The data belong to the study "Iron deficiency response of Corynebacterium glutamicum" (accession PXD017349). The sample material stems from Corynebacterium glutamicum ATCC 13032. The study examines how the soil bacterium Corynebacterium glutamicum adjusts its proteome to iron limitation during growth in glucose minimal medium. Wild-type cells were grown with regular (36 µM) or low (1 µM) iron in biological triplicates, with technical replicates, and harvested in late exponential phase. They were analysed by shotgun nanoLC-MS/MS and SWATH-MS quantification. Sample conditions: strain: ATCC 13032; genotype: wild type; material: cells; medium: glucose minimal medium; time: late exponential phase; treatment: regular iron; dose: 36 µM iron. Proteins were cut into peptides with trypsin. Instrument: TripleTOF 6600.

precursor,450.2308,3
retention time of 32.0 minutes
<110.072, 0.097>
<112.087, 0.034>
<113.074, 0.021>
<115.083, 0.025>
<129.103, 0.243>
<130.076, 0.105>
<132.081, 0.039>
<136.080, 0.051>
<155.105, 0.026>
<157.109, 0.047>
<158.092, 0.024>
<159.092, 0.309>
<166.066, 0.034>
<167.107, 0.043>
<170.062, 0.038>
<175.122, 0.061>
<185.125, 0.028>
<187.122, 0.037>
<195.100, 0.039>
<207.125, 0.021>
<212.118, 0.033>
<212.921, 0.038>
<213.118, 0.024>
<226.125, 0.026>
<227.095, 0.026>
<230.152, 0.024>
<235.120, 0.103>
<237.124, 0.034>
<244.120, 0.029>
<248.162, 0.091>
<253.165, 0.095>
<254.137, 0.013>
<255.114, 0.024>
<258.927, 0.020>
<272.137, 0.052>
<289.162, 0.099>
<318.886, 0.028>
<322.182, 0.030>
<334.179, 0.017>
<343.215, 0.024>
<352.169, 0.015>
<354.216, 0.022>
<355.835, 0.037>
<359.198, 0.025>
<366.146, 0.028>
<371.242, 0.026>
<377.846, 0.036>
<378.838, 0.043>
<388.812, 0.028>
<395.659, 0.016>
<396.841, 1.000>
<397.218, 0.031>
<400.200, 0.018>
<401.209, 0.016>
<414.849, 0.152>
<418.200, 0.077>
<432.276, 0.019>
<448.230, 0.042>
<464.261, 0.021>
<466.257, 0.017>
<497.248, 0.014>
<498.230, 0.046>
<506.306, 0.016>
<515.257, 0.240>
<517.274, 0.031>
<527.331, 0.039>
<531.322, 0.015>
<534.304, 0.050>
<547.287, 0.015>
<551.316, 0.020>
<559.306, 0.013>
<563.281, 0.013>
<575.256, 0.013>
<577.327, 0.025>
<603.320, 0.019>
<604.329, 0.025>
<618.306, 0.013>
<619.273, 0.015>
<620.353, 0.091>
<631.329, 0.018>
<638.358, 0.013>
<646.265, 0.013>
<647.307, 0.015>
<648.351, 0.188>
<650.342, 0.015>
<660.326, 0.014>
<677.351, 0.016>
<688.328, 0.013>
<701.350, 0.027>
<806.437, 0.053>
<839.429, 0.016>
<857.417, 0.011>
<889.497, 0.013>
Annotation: immonium R-NH3 at 112.087, y1-H2O at 157.109, y1-NH3 at 158.092, immonium W at 159.092, y1 at 175.122, b2-NH3 at 253.165, y2-NH3 at 272.137, y2 at 289.162, b3-NH3 at 354.216, b3 at 371.242, y3-H2O at 400.200, y3 at 418.200, y4-H2O at 497.248, y4-NH3 at 498.230, y4 at 515.257, b4-NH3 at 517.274, b4 at 534.304, y9²⁺ at 618.306, a5 at 620.353, b5-NH3 at 631.329, b5 at 648.351, y5 at 701.350
Call: IRTYNWPENR
Probability correct: 99%
Modified residues: none
Molecular formula: C60H89N19O17
Mass error: +1.6 ppm
Observed mass: 1347.671 Da
Order taken from the database: R2-T3